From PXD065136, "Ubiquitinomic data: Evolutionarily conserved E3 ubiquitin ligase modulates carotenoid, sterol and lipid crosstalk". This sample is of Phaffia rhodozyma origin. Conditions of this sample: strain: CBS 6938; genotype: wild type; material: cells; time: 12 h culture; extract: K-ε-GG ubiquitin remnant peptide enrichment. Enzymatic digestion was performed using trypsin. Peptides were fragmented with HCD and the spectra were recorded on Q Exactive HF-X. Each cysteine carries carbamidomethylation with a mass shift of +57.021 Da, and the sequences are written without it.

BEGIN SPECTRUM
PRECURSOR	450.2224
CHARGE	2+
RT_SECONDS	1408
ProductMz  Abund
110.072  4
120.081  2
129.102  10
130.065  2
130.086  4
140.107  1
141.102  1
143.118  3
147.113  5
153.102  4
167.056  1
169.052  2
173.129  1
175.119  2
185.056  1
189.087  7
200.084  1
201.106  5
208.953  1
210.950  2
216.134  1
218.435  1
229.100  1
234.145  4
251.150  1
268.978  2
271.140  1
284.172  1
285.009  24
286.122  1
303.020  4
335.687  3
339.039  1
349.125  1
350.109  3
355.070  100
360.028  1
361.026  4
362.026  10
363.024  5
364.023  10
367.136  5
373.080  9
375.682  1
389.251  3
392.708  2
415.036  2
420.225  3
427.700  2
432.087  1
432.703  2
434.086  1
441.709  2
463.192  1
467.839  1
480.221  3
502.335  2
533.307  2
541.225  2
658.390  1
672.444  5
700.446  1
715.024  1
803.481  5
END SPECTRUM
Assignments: immonium H 110.072; y1-18 129.102; y1-17 130.086; y1 147.113; y2-18 216.134; y2 234.145; y5^2+ 335.687; b3-18 349.125; b3-17 350.109; b3 367.136; y6^2+ 392.708; y3 420.225; p-17^2+ 441.709; b4-17 463.192; b4 480.221; y4 533.307
Top hit: DNHIWSK
Probability: 90%
Other contenders: nothing close
Mods: none; Matched intensity: 18%; Bonds covered: 6 of 6; From protein: Nicotinate-nucleotide pyrophosphorylase [carboxylating] (A0A0F7SI00); Residues: 182-188; Protein's organism: Phaffia rhodozyma